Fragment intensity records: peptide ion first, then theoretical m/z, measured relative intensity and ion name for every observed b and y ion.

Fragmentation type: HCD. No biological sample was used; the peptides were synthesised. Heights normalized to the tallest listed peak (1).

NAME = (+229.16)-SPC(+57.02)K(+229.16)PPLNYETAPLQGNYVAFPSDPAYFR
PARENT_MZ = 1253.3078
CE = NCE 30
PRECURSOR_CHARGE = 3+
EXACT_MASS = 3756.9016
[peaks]
{"mz": 175.119, "int": 0.060} <y_1>
{"mz": 317.202, "int": 0.130} <b_1>
{"mz": 322.187, "int": 0.040} <y_2>
{"mz": 466.275, "int": 0.070} <b_4++>
{"mz": 485.251, "int": 0.030} <y_3>
{"mz": 514.802, "int": 0.010} <b_5++>
{"mz": 556.288, "int": 0.010} <y_4>
{"mz": 574.286, "int": 0.020} <b_3>
{"mz": 619.870, "int": 0.070} <b_7++>
{"mz": 653.341, "int": 1.000} <y_5>
{"mz": 676.892, "int": 0.100} <b_8++>
{"mz": 758.423, "int": 0.070} <b_9++>
{"mz": 768.367, "int": 0.010} <y_6>
{"mz": 822.945, "int": 0.200} <b_10++>
{"mz": 855.400, "int": 0.010} <y_7>
{"mz": 873.468, "int": 0.210} <b_11++>
{"mz": 908.987, "int": 0.470} <b_12++>
{"mz": 931.544, "int": 0.170} <b_4>
{"mz": 952.452, "int": 0.460} <y_8>
{"mz": 957.513, "int": 0.030} <b_13++>
{"mz": 971.478, "int": 0.070} <y_17++>
{"mz": 1014.055, "int": 0.090} <b_14++>
{"mz": 1078.085, "int": 0.100} <b_15++>
{"mz": 1099.521, "int": 0.170} <y_9>
{"mz": 1106.595, "int": 0.040} <b_16++>
{"mz": 1125.649, "int": 0.140} <b_6>
{"mz": 1163.617, "int": 0.090} <b_17++>
{"mz": 1170.558, "int": 0.240} <y_10>
{"mz": 1245.149, "int": 0.140} <b_18++>
{"mz": 1269.626, "int": 0.110} <y_11>
{"mz": 1294.683, "int": 0.040} <b_19++>
{"mz": 1330.201, "int": 0.050} <b_20++>
{"mz": 1352.776, "int": 0.040} <b_8>
{"mz": 1403.736, "int": 0.030} <b_21++>
{"mz": 1432.690, "int": 0.040} <y_12>
{"mz": 1603.754, "int": 0.060} <y_14>
{"mz": 1644.882, "int": 0.020} <b_10>
{"mz": 1745.930, "int": 0.020} <b_11>
{"mz": 1816.967, "int": 0.060} <b_12>
{"mz": 1941.949, "int": 0.030} <y_17>

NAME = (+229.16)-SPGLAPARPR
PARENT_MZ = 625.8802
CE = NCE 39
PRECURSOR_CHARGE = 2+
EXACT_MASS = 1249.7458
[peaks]
{"mz": 175.119, "int": 0.060} <y_1>
{"mz": 272.172, "int": 0.260} <y_2>
{"mz": 317.202, "int": 1.000} <b_1>
{"mz": 428.273, "int": 0.020} <y_3>
{"mz": 467.783, "int": 0.230} <y_9++>
{"mz": 471.276, "int": 0.080} <b_3>
{"mz": 490.298, "int": 0.170} <b_8++>
{"mz": 499.310, "int": 0.100} <y_4>
{"mz": 538.824, "int": 0.050} <b_9++>
{"mz": 584.361, "int": 0.190} <b_4>
{"mz": 596.363, "int": 0.540} <y_5>
{"mz": 655.398, "int": 0.270} <b_5>
{"mz": 667.400, "int": 0.060} <y_6>
{"mz": 780.484, "int": 0.020} <y_7>
{"mz": 823.488, "int": 0.040} <b_7>
{"mz": 837.505, "int": 0.030} <y_8>
{"mz": 934.558, "int": 0.290} <y_9>
{"mz": 979.589, "int": 0.050} <b_8>

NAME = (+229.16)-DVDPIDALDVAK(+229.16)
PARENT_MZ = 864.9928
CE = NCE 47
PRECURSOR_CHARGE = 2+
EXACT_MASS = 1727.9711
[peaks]
{"mz": 345.197, "int": 1.000} <b_1>
{"mz": 376.276, "int": 0.220} <y_1>
{"mz": 444.266, "int": 0.160} <b_2>
{"mz": 447.313, "int": 0.150} <y_2>
{"mz": 546.381, "int": 0.110} <y_3>
{"mz": 559.292, "int": 0.600} <b_3>
{"mz": 656.345, "int": 0.050} <b_4>
{"mz": 661.408, "int": 0.030} <y_4>
{"mz": 769.429, "int": 0.020} <b_5>
{"mz": 774.492, "int": 0.010} <y_5>
{"mz": 845.529, "int": 0.020} <y_6>
{"mz": 884.456, "int": 0.090} <b_6>
{"mz": 955.493, "int": 0.020} <b_7>
{"mz": 1183.604, "int": 0.010} <b_9>

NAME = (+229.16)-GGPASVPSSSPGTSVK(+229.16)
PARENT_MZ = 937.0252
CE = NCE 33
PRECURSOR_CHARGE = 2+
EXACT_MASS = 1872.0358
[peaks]
{"mz": 287.192, "int": 0.070} <b_1>
{"mz": 344.213, "int": 0.100} <b_2>
{"mz": 376.276, "int": 0.310} <y_1>
{"mz": 441.266, "int": 0.010} <b_3>
{"mz": 475.344, "int": 0.070} <y_2>
{"mz": 512.303, "int": 0.140} <b_4>
{"mz": 562.376, "int": 0.120} <y_3>
{"mz": 588.327, "int": 0.030} <y_10++>
{"mz": 599.335, "int": 0.620} <b_5>
{"mz": 663.424, "int": 0.040} <y_4>
{"mz": 698.403, "int": 0.770} <b_6>
{"mz": 720.445, "int": 0.010} <y_5>
{"mz": 817.498, "int": 0.410} <y_6>
{"mz": 882.488, "int": 0.040} <b_8>
{"mz": 904.530, "int": 0.100} <y_7>
{"mz": 969.520, "int": 0.070} <b_9>
{"mz": 991.562, "int": 0.070} <y_8>
{"mz": 1056.552, "int": 0.140} <b_10>
{"mz": 1078.594, "int": 0.070} <y_9>
{"mz": 1175.647, "int": 1.000} <y_10>
{"mz": 1274.715, "int": 0.080} <y_11>
{"mz": 1311.674, "int": 0.020} <b_13>
{"mz": 1361.747, "int": 0.050} <y_12>
{"mz": 1398.706, "int": 0.030} <b_14>
{"mz": 1497.775, "int": 0.040} <b_15>
{"mz": 1529.837, "int": 0.040} <y_14>
{"mz": 1586.859, "int": 0.010} <y_15>

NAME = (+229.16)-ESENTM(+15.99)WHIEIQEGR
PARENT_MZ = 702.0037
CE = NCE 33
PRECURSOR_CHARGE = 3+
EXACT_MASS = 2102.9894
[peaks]
{"mz": 175.119, "int": 0.130} <y_1>
{"mz": 232.140, "int": 0.420} <y_2>
{"mz": 359.213, "int": 0.070} <b_1>
{"mz": 361.183, "int": 0.060} <y_3>
{"mz": 446.245, "int": 0.040} <b_2>
{"mz": 489.242, "int": 0.160} <y_4>
{"mz": 491.259, "int": 0.500} <y_8++>
{"mz": 575.287, "int": 0.130} <b_3>
{"mz": 584.299, "int": 0.130} <y_9++>
{"mz": 602.326, "int": 0.330} <y_5>
{"mz": 630.779, "int": 0.380} <b_8++>
{"mz": 687.321, "int": 0.180} <b_9++>
{"mz": 689.330, "int": 0.190} <b_4>
{"mz": 708.340, "int": 0.030} <y_11++>
{"mz": 731.368, "int": 1.000} <y_6>
{"mz": 751.843, "int": 0.190} <b_10++>
{"mz": 790.378, "int": 0.250} <b_5>
{"mz": 808.385, "int": 0.060} <b_11++>
{"mz": 844.452, "int": 0.890} <y_7>
{"mz": 872.414, "int": 0.050} <b_12++>
{"mz": 873.399, "int": 0.310} <y_14++>
{"mz": 936.935, "int": 0.050} <b_13++>
{"mz": 937.413, "int": 0.340} <b_6>
{"mz": 981.511, "int": 0.370} <y_8>
{"mz": 1123.493, "int": 0.130} <b_7>
{"mz": 1167.591, "int": 0.100} <y_9>

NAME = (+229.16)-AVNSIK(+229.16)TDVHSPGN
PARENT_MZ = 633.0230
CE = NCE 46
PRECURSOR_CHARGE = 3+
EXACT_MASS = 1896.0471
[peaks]
{"mz": 133.061, "int": 0.080} <y_1>
{"mz": 190.082, "int": 0.130} <y_2>
{"mz": 287.135, "int": 0.370} <y_3>
{"mz": 301.207, "int": 0.220} <b_1>
{"mz": 374.167, "int": 0.060} <y_4>
{"mz": 400.276, "int": 0.140} <b_2>
{"mz": 514.319, "int": 0.110} <b_3>
{"mz": 536.350, "int": 0.090} <b_6++>
{"mz": 586.874, "int": 0.040} <b_7++>
{"mz": 601.351, "int": 0.170} <b_4>
{"mz": 644.387, "int": 1.000} <b_8++>
{"mz": 693.922, "int": 0.060} <b_9++>
{"mz": 714.435, "int": 0.060} <b_5>
{"mz": 1287.767, "int": 0.010} <b_8>

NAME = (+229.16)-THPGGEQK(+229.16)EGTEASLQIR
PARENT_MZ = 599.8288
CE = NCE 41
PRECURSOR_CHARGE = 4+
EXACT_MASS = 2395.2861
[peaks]
{"mz": 175.119, "int": 0.210} <y_1>
{"mz": 234.642, "int": 0.060} <b_2++>
{"mz": 283.168, "int": 0.030} <b_3++>
{"mz": 288.203, "int": 0.070} <y_2>
{"mz": 311.679, "int": 0.120} <b_4++>
{"mz": 331.218, "int": 0.550} <b_1>
{"mz": 340.190, "int": 0.090} <b_5++>
{"mz": 404.711, "int": 0.090} <b_6++>
{"mz": 416.262, "int": 0.090} <y_3>
{"mz": 431.915, "int": 0.060} <b_8+++>
{"mz": 468.277, "int": 1.000} <b_2>
{"mz": 468.740, "int": 0.050} <b_7++>
{"mz": 474.930, "int": 0.040} <b_9+++>
{"mz": 493.937, "int": 0.030} <b_10+++>
{"mz": 527.619, "int": 0.020} <b_11+++>
{"mz": 529.346, "int": 0.100} <y_4>
{"mz": 570.633, "int": 0.030} <b_12+++>
{"mz": 594.312, "int": 0.010} <b_13+++>
{"mz": 616.378, "int": 0.200} <y_5>
{"mz": 622.351, "int": 0.010} <b_4>
{"mz": 643.680, "int": 0.030} <y_16+++>
{"mz": 647.369, "int": 0.010} <b_8++>
{"mz": 679.372, "int": 0.010} <b_5>
{"mz": 687.415, "int": 0.270} <y_6>
{"mz": 711.891, "int": 0.020} <b_9++>
{"mz": 730.917, "int": 0.120} <y_11++>
{"mz": 740.401, "int": 0.010} <b_10++>
{"mz": 790.925, "int": 0.010} <b_11++>
{"mz": 794.946, "int": 0.070} <y_12++>
{"mz": 808.415, "int": 0.040} <b_6>
{"mz": 816.457, "int": 0.140} <y_7>
{"mz": 855.447, "int": 0.020} <b_12++>
{"mz": 859.468, "int": 0.040} <y_13++>
{"mz": 887.978, "int": 0.110} <y_14++>
{"mz": 916.489, "int": 0.200} <y_15++>
{"mz": 917.505, "int": 0.130} <y_8>
{"mz": 936.474, "int": 0.010} <b_7>
{"mz": 965.016, "int": 0.040} <y_16++>
{"mz": 974.527, "int": 0.140} <y_9>
{"mz": 1103.569, "int": 0.080} <y_10>

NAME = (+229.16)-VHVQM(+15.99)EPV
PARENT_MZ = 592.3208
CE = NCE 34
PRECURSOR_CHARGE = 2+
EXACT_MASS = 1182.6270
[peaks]
{"mz": 118.086, "int": 0.040} <y_1>
{"mz": 215.139, "int": 1.000} <y_2>
{"mz": 329.239, "int": 0.080} <b_1>
{"mz": 344.182, "int": 0.020} <y_3>
{"mz": 347.216, "int": 0.400} <b_4++>
{"mz": 420.734, "int": 0.480} <b_5++>
{"mz": 466.298, "int": 0.330} <b_2>
{"mz": 485.255, "int": 0.420} <b_6++>
{"mz": 491.217, "int": 0.020} <y_4>
{"mz": 533.781, "int": 0.080} <b_7++>
{"mz": 565.366, "int": 0.300} <b_3>
{"mz": 693.424, "int": 0.240} <b_4>
{"mz": 840.460, "int": 0.070} <b_5>
{"mz": 969.503, "int": 0.230} <b_6>